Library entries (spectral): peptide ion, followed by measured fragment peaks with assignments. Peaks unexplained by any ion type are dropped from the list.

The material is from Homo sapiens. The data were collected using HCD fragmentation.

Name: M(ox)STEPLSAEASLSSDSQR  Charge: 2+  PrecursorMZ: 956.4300
1447.699:999 [y14]
1237.564:423 [y12]
1150.534:325 [y11]
879.412:313 [y8]
679.297:312 [y6]
1079.494:312 [y10]
235.074:305 [b2]
318.110:277 [b3-H2O]
950.448:245 [y9]
465.165:241 [b4]
447.151:236 [b4-H2O]
724.353:219 [y14(2+)]
592.264:159 [y5]
390.209:136 [y3]
336.121:93 [b3]
1576.730:90 [y15]
217.063:84 [b2-H2O]
437.171:74 [a4]
183.149:44 [internal PL-CO]
207.079:41 [a2]
947.422:38 [prec-H2O(2+)]
211.144:38 [internal PL]
675.297:33 [b6]
231.097:32 [internal TE]
815.357:31 [b8-H2O]
657.287:31 [b6-H2O]
505.235:30 [y4]
1677.799:27 [y16]
213.086:26 [internal TE-H2O]
298.175:25 [internal PLS]
569.289:24 [internal PLSAEA]
175.118:23 [y1]
171.076:23 [b2-CH4SO]
Confidence: very strong, 99%

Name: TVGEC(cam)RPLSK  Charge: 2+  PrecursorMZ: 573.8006
173.129:999 [a2]
946.478:405 [y8]
201.123:141 [b2]
129.103:117 [y1-H2O]
473.742:85 [y8(2+)]
760.415:83 [y6]
84.082:70 [imm(K-NH3)]
234.145:67 [y2]
147.113:58 [y1]
523.278:45 [y9(2+)]
130.087:43 [y1-NH3]
503.202:41 [internal GEC(cam)R]
444.282:33 [y4]
929.458:33 [y8-NH3]
928.468:32 [y8-H2O]
258.145:27 [b3]
216.134:26 [y2-H2O]
889.458:25 [y7]
86.097:23 [imm(L/I)]
84.045:20 [imm(E-H2O)]
800.374:20 [b7]
380.711:16 [y6(2+)]
600.382:15 [y5]
187.072:14 [internal GE]
1045.540:14 [y9]
159.077:13 [internal GE-CO]
240.135:13 [b3-H2O]
133.043:12 [imm(C(cam))]
782.360:12 [b7-H2O]
157.097:11 [internal VG]
Confidence: very strong, 99%